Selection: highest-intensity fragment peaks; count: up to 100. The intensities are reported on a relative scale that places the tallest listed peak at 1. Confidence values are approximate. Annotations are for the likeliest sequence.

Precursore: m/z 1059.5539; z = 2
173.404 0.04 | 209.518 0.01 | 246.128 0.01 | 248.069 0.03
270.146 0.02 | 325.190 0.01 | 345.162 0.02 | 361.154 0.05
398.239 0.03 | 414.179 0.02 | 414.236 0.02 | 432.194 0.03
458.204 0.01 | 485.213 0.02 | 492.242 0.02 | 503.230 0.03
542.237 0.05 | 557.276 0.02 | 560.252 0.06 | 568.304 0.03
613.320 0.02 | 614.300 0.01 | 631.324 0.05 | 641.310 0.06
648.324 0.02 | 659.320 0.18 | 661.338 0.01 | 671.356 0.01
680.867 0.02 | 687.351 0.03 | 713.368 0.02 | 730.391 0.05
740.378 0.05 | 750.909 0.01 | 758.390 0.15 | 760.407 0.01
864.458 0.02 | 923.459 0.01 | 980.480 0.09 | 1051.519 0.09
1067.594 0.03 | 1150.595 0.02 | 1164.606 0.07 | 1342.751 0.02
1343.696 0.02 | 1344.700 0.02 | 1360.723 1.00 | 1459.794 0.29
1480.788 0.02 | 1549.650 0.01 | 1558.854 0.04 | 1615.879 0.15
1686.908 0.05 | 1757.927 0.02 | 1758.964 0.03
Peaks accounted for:
- 492.242: y4
- 648.324: y6 +GV
- 923.459: y8 +FQ
- 980.480: y9 +G
- 1051.519: y10 +A
- 1164.606: y11 +I
- 1360.723: y13 +PV
- 680.867: y13^2
- 1459.794: y14 +V
- 730.391: y14^2
- 1558.854: y15 +V
- 1615.879: y16 +G
- 1686.908: y17 +A
- 248.069: b2 +SC[Carbamidomethyl]
- 361.154: b3 +L
- 432.194: b4 +A
- 503.230: b5 +A
- 560.252: b6 +G
- 659.320: b7 +V
- 758.390: b8 +V
- 1067.594: b11 +PVI
- 1343.696: y13-NH3
- 414.179: b4-H2O
- 485.213: b5-H2O
- 542.237: b6-H2O
- 641.310: b7-H2O
- 740.378: b8-H2O
- 631.324: a7
- 345.162: C[Carbamidomethyl]LA internal
- 1344.700: y13-NH3 M+1
ID: SC[Carbamidomethyl]LAAGVVPVIAGFQGVSTER - 0.99
Formula: C92H152N26O29S; Theoretical neutral mass: 2117.0939 Da; Precursor mass error: -0.3 ppm; Share of listed intensity explained: 86%; Bonds covered: 13 of 20; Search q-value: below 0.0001; Source protein: Aspartokinase (ask, A0A0D8FUD5); Protein positions: 111-131; Organism: Ferrimicrobium acidiphilum; Measured neutral mass: 2117.093 Da; Residues the ladder does not order: S1-C2, P9-V10, F14-Q15, G16-V17, S18-R21

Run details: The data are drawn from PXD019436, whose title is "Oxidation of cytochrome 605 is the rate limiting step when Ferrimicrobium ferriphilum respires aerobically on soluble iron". organism=Ferrimicrobium acidiphilum DSM 19497. The sample: strain: DSM 19497; material: cells. Cleavage enzyme: trypsin. The measurements used Orbitrap Fusion as the mass spectrometer and HCD for fragmentation.